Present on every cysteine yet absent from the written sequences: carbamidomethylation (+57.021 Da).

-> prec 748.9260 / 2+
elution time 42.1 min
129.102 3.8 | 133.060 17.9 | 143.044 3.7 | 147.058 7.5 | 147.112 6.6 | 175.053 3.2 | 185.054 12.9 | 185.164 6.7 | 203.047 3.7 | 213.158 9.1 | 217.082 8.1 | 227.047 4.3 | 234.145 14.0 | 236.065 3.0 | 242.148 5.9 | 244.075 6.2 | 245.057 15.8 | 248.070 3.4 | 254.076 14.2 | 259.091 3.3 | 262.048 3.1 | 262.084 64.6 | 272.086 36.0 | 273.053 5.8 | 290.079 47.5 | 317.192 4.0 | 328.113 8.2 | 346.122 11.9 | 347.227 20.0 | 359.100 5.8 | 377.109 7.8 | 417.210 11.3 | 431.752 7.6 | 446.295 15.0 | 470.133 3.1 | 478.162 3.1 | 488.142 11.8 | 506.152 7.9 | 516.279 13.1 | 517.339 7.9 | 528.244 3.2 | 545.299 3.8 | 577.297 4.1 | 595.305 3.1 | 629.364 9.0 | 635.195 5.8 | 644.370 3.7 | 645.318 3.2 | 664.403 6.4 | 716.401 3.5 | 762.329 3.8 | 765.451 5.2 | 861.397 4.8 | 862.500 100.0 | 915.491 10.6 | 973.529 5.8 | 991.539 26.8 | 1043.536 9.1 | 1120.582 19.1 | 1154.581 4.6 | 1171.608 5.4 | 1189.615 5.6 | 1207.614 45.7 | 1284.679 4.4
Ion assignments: y3 (317.192) | y5 (545.299) | y6 (644.370) | y9 (915.491) | y10 (1043.536) | y11 (1171.608) | y12 (1284.679) | b2 (213.158) | y11-NH3 (1154.581) | y11-H2O++ (577.297) | a2 (185.164)
ID: VILQQGDVVLDAAR
ID confidence: very likely
Modifications: none
Elemental formula: C65H113N19O21
Error: +1.1 ppm
Share of listed intensity explained: 9%
Bond coverage: 7 of 13
Source protein: Zygote defective protein 9 (zyg-9, G5EEM5)
Protein's organism: Caenorhabditis elegans
Order taken from the database: V1-I2, G6-V8, L10-D11, A12-R14

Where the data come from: Species of origin: Caenorhabditis elegans. Sample details: material: embryos; treatment: heat stress (26 °C); extract: GFP-Trap immunoprecipitation. Proteins were subjected to digestion with trypsin. Run on Orbitrap Exploris 480, fragmented with HCD.